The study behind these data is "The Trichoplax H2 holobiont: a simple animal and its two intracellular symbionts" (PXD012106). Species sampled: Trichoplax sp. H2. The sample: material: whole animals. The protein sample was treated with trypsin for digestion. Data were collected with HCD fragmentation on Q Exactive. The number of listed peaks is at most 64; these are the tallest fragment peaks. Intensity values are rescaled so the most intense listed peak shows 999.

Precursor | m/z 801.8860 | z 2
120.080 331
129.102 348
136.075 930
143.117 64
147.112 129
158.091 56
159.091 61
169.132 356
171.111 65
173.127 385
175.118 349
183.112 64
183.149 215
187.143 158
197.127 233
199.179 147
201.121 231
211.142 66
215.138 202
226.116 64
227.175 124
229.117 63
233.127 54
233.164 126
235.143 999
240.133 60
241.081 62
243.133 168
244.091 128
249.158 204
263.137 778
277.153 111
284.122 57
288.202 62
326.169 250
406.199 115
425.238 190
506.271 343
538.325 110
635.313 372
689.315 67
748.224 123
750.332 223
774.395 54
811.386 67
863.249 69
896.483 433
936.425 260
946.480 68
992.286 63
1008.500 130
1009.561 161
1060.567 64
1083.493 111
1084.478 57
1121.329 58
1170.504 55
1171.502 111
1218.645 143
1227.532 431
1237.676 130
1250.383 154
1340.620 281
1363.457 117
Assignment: VYIGSFWDEPFSR (prob. 99%)
Chemical formula: C77H103N17O21 | Calculated mass: 1601.7514 Da | Mass error: +3.7 ppm | Matched intensity: 49% | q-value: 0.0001 | Protein: EH domain-containing protein (TRIADDRAFT_25492, B3RY77)
Fragment matches:
  175.118 y1
  506.271 y4
  635.313 y5
  750.332 y6
  936.425 y7
  1083.493 y8
  1170.504 y9
  1227.532 y10
  1340.620 y11
  263.137 b2
  158.091 y1-NH3
  235.143 a2
  143.117 int. IG-CO
  171.111 int. IG
  249.158 int. YI-CO
  277.153 int. YI
  120.080 imm. F
  136.075 imm. Y
  159.091 imm. W